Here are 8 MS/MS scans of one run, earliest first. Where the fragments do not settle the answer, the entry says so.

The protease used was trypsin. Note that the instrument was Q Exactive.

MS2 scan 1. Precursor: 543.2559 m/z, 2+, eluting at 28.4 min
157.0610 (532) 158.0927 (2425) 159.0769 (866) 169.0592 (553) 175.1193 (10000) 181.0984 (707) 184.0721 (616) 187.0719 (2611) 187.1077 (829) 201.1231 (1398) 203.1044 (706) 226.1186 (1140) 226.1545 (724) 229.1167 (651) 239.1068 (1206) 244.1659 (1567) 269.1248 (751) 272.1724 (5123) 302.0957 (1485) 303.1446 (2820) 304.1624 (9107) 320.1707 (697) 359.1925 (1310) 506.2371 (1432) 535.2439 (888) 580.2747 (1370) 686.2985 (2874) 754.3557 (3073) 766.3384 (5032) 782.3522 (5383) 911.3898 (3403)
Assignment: YRGEFEER
Confidence in the match: leaning, 70%
Marked peaks: 158.0927 (y(1)-NH3+), 159.0769 (int(GE-CO)), 169.0592 (int(GE-H2O)), 175.1193 (y(1)+), 187.0719 (int(GE)), 303.1446 (b(2)-NH3+), 304.1624 (y(2)+), 320.1707 (b(2)+), 506.2371 (b(4)+), 580.2747 (y(4)+), 754.3557 (a(6)+), 766.3384 (y(6)+), 782.3522 (b(6)+), 911.3898 (b(7)+)

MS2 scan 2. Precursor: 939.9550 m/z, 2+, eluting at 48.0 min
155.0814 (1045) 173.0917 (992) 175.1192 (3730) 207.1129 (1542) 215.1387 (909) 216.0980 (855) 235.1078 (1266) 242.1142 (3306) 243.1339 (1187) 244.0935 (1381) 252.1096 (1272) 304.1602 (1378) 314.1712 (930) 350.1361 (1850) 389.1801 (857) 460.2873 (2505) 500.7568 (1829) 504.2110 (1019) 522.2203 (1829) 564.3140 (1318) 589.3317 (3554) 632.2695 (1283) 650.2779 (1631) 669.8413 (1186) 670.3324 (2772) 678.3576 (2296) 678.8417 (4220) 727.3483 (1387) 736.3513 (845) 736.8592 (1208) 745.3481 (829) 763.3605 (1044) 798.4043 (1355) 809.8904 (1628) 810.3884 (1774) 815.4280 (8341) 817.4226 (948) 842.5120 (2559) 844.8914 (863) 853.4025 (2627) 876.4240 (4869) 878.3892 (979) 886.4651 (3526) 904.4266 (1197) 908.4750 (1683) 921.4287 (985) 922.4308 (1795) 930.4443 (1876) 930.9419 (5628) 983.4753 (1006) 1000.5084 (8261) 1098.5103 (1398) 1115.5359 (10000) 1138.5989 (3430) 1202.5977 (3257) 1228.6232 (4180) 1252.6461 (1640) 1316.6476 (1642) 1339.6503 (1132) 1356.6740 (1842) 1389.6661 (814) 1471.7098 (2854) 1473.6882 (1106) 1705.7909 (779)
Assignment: none found

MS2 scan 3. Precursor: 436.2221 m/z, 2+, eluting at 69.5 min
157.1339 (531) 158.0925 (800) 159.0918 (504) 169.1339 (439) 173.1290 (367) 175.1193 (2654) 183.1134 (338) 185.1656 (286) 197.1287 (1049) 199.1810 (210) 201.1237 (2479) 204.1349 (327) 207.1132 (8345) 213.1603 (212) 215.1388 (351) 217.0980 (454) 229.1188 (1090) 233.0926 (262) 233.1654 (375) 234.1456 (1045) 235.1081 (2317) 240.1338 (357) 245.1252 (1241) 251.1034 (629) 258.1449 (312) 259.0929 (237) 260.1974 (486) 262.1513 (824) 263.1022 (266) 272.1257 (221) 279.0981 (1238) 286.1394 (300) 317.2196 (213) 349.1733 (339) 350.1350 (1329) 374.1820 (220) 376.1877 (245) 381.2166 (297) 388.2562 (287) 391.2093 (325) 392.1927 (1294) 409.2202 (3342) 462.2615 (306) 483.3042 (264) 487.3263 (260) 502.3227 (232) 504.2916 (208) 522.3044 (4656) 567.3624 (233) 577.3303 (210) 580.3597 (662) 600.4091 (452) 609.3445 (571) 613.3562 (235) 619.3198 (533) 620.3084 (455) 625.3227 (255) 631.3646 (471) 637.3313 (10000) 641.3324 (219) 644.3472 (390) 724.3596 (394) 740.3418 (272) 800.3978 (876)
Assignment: AYDIFSR
Confidence in the match: fairly confident, 95%
Marked peaks: 158.0925 (y(1)-NH3+), 175.1193 (y(1)+), 201.1237 (int(DI-CO)), 207.1132 (a(2)+), 217.0980 (b(2)-H2O+), 229.1188 (int(DI)), 235.1081 (b(2)+), 245.1252 (y(2)-NH3+), 251.1034 (int(YD-CO)), 262.1513 (y(2)+), 279.0981 (int(YD)), 350.1350 (b(3)+), 376.1877 (int(DIF)), 391.2093 (y(3)-H2O+), 392.1927 (y(3)-NH3+), 409.2202 (y(3)+), 504.2916 (y(4)-H2O+), 522.3044 (y(4)+), 619.3198 (y(5)-H2O+), 620.3084 (y(5)-NH3+), 637.3313 (y(5)+), 800.3978 (y(6)+)

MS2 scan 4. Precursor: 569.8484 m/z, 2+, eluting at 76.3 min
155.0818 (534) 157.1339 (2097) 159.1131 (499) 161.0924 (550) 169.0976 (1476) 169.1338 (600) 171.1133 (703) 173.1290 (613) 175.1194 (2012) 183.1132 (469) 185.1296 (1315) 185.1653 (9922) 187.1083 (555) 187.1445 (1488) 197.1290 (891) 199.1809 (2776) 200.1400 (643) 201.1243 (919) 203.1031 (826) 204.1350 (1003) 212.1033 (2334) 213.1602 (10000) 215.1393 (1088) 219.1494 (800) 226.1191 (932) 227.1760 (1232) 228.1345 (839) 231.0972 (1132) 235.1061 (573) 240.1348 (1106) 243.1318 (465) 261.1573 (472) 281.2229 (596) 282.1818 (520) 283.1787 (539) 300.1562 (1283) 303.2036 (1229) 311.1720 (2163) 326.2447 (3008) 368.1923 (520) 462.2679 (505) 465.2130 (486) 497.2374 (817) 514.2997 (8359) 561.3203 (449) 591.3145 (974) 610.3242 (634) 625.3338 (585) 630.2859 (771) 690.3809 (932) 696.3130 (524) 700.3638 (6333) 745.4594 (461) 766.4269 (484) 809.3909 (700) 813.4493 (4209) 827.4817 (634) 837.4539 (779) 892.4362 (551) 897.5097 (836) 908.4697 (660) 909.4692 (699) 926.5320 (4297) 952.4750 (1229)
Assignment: VLLGIELEPR
Confidence in the match: tentative, 45%
Marked peaks: 171.1133 (int(LG)), 175.1194 (y(1)+), 185.1653 (a(2)+), 199.1809 (int(LL-CO)), 213.1602 (b(2)+), 227.1760 (int(LL)), 300.1562 (int(GIE)), 326.2447 (b(3)+), 514.2997 (y(4)+), 625.3338 (y(5)-H2O+), 813.4493 (y(7)+), 926.5320 (y(8)+)

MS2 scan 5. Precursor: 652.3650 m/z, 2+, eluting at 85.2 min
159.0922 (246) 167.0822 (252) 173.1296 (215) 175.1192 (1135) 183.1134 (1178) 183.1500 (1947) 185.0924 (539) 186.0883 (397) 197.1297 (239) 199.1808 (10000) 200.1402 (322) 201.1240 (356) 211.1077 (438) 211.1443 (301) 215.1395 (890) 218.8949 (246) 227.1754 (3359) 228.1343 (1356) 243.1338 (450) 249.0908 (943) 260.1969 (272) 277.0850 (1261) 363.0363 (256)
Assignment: no confident match

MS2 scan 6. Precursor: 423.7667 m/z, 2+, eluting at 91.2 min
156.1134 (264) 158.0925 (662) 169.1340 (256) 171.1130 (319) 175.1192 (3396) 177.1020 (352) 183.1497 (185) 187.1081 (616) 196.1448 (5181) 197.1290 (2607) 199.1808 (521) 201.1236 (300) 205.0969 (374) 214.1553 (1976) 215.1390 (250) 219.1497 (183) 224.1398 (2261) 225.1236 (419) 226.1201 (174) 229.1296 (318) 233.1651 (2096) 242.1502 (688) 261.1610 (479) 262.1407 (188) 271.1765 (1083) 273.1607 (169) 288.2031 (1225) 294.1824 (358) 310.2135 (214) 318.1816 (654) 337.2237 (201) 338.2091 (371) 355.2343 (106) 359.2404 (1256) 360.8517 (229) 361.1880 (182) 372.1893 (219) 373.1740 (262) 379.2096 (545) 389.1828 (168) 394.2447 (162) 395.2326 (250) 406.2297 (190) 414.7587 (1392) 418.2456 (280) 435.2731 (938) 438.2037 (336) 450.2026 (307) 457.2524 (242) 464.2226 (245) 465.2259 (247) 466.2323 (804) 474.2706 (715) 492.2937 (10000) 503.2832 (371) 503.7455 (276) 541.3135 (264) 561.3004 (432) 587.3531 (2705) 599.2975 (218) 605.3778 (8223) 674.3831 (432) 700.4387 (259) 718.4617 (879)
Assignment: QLIGFIR
Confidence in the match: doubtful, 30%
Could also be: QLLGFLR (doubtful, 30%); QILGFIR (doubtful, 30%)
The sequence fits with Ile and with Leu.
Marked peaks under the best match: 158.0925 (y(1)-NH3+), 171.1130 (int(IG)), 175.1192 (y(1)+), 177.1020 (int(GF-CO)), 205.0969 (int(GF)), 214.1553 (a(2)+), 224.1398 (b(2)-H2O+), 225.1236 (b(2)-NH3+), 233.1651 (int(FI-CO)), 242.1502 (b(2)+), 261.1610 (int(FI)), 271.1765 (y(2)-NH3+), 288.2031 (y(2)+), 318.1816 (int(IGF)), 337.2237 (b(3)-H2O+), 338.2091 (b(3)-NH3+), 355.2343 (b(3)+), 394.2447 (b(4)-H2O+), 395.2326 (b(4)-NH3+), 414.7587 (p-H2O++), 418.2456 (y(3)-NH3+), 435.2731 (y(3)+), 492.2937 (y(4)+), 541.3135 (b(5)-H2O+), 605.3778 (y(5)+), 718.4617 (y(6)+)

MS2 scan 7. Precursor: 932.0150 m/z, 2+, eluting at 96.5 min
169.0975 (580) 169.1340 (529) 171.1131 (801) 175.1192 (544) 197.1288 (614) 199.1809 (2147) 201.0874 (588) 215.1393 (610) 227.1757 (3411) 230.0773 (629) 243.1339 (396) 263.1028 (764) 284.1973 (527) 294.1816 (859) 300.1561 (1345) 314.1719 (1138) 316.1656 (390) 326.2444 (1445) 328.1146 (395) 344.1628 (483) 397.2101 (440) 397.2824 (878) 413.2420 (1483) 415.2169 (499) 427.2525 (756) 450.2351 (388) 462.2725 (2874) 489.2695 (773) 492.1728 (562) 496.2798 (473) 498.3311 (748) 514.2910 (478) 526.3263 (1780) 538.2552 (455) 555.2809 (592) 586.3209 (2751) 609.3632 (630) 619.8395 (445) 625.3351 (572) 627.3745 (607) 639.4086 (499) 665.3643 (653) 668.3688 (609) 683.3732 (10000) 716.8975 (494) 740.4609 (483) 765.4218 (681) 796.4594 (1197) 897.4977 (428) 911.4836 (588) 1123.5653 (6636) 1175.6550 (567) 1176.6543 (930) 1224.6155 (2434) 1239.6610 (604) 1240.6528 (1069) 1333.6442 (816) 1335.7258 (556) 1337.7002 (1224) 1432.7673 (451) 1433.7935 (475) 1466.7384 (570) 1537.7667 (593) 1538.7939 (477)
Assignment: LLVAETLVC(+57.02)VFEALTGK
Confidence in the match: leaning, 80%
Marked peaks: 199.1809 (a(2)+), 227.1757 (b(2)+), 284.1973 (int(LVA)), 300.1561 (int(VAE)), 314.1719 (int(EAL)), 326.2444 (b(3)+), 397.2824 (b(4)+), 413.2420 (int(LVAE)), 415.2169 (int(AETL)), 498.3311 (a(5)+), 526.3263 (b(5)+), 609.3632 (b(6)-H2O+), 627.3745 (b(6)+), 740.4609 (b(7)+), 765.4218 (y(7)+), 1123.5653 (y(10)+), 1337.7002 (y(12)+), 1466.7384 (y(13)+), 1537.7667 (y(14)+)

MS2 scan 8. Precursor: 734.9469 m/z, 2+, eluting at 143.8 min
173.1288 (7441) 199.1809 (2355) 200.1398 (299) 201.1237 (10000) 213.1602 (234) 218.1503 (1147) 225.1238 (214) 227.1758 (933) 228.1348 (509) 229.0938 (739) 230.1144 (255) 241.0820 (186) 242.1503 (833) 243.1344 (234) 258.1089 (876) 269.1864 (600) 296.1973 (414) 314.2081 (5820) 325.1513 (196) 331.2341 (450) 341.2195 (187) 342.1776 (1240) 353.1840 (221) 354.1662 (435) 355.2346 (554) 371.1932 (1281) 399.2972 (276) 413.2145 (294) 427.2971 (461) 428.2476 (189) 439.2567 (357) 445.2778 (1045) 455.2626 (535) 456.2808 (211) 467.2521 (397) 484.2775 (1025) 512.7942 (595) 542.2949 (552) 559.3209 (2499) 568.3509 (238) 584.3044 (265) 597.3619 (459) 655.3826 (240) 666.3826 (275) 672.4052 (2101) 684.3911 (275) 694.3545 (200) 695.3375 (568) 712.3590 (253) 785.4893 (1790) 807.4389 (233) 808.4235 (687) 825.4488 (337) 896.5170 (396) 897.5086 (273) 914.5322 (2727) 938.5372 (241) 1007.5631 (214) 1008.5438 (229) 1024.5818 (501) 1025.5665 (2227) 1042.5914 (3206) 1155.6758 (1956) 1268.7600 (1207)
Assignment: unknown